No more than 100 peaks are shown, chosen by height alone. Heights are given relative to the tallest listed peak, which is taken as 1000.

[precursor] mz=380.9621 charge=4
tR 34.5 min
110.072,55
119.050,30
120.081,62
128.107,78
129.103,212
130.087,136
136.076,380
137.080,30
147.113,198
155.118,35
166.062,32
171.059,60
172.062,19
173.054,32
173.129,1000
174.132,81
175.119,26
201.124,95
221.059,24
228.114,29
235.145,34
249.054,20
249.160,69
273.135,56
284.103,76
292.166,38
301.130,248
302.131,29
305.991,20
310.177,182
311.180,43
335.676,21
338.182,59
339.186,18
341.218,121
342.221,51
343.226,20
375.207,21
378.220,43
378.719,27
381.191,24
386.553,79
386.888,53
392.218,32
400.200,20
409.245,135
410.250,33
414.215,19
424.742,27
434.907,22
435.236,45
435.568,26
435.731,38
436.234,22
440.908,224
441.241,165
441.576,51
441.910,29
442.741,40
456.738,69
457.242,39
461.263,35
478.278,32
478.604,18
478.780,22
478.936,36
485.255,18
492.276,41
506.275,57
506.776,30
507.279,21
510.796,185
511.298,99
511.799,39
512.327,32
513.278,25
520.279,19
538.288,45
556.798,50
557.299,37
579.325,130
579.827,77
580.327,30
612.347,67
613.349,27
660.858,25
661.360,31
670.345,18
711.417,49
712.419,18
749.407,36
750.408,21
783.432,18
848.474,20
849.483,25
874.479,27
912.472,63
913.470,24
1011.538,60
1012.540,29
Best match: SIYHVRNIEVYK - 99%
Modified residues: none; Molecular formula: C70H109N19O19; Mass error: +3.0 ppm; Share of listed intensity explained: 69%; Bonds covered: 10 of 11; From protein: Lariat debranching enzyme (DBR1, Q9UK59); Protein's organism: Homo sapiens; Measured neutral mass: 1519.819 Da; Stretches of unproven order: R6-N7
Ion assignments: H immonium at 110.072; y1-18 at 129.103; y1-17 at 130.087; Y immonium at 136.076; Y immonium isotope at 137.080; y1 at 147.113; a2 at 173.129; a2 isotope at 174.132; b2 at 201.124; int(YH-28) at 273.135; y2-18 at 292.166; int(YH) at 301.130; int(YH) isotope at 302.131; y2 at 310.177; y2 isotope at 311.180; y9^3+ at 386.553; y9^3+ isotope at 386.888; y3-17 at 392.218; int(YHV) at 400.200; y3 at 409.245; y3 isotope at 410.250; int(IYH) at 414.215; b7^2+ at 435.731; b7^2+ isotope at 436.234; y10^3+ at 440.908; y10^3+ isotope at 441.241; y10^3+ 2nd isotope at 441.576; y10^3+ 3rd isotope at 441.910; y7^2+ at 461.263; y11^3+ at 478.604; b8^2+ at 492.276; int(HVRN) at 507.279; y8^2+ at 510.796; y8^2+ isotope at 511.298; y8^2+ 2nd isotope at 511.799; int(RNIE) at 513.278; y4-18 at 520.279; y4 at 538.288; b9^2+ at 556.798; b9^2+ isotope at 557.299; y9^2+ at 579.325; y9^2+ isotope at 579.827; y9^2+ 2nd isotope at 580.327; y10^2+ at 660.858; y10^2+ isotope at 661.360

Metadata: Taxon: Homo sapiens. The protein sample was treated with trypsin for digestion. These are HCD spectra.